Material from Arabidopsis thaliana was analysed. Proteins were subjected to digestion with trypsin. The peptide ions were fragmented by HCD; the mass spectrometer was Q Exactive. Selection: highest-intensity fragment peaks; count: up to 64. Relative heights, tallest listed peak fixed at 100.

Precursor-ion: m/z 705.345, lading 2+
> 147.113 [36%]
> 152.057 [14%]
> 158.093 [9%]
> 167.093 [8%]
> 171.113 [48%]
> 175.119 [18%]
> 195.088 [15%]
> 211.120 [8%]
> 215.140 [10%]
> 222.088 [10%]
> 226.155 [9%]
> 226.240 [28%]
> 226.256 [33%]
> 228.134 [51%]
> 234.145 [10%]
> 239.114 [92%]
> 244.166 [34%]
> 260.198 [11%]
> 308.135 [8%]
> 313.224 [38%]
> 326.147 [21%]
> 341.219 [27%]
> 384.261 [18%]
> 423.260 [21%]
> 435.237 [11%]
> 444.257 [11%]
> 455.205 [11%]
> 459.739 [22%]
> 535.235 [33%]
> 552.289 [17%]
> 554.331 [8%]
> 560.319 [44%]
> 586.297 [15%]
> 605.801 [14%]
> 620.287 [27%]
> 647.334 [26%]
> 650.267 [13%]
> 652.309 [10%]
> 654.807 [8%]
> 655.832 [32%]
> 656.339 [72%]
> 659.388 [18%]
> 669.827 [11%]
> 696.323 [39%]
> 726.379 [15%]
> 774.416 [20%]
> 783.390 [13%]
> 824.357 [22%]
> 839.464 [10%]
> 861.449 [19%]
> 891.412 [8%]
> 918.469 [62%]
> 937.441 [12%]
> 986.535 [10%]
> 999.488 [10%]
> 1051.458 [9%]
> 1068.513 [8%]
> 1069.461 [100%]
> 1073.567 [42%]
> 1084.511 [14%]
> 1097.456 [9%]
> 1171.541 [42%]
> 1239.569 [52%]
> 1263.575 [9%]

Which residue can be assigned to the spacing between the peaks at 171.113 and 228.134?
Peak-to-peak difference 57.021; matches glycine (G), residue mass 57.021.

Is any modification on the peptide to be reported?
Yes, list trioxidation on C5.

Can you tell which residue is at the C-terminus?
Lysine, symbol K.

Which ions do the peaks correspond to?
  147.113 y1
  260.198 y2
  423.260 y3
  560.319 y4
  659.388 y5
  774.416 y6
  861.449 y7
  918.469 y8
  459.739 y8++
  1069.461 y9
  535.235 y9++
  1239.569 y11
  620.287 y11++
  669.827 y12++
  171.113 b2
  228.134 b3
  341.219 b4
  1263.575 b12
  1051.458 y9-H2O
  313.224 a4

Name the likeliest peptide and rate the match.
AVGIC[Trioxidation]GSDVHYLK 90%

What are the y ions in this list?
y1, y2, y3, y4, y5, y6, y7, y8, y9, y11 and y12.

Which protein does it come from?
Sorbitol dehydrogenase (SDH, Q9FJ95), residues 50 to 62.

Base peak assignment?
The peak at m/z 1069.461 is assigned to y9, which represents the last 9 residues (CGSDVHYLK), charge 1+.